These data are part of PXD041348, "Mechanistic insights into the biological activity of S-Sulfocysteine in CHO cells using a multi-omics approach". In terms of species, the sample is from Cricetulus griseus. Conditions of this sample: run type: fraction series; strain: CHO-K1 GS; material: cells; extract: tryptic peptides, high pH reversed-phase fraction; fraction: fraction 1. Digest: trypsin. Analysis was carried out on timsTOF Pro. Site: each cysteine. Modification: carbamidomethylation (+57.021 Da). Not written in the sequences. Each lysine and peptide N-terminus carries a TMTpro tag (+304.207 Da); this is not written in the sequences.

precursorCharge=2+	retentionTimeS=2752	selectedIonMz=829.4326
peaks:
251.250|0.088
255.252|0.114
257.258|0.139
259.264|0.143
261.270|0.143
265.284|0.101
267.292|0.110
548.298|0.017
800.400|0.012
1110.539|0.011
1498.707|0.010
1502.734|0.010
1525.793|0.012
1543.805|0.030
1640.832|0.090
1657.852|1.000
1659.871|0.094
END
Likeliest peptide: NEPQNVTGAPGRN
Probability correct: 0.60
Marked peaks: 1657.852 = prec; 548.298 = b2; 1525.793 = b12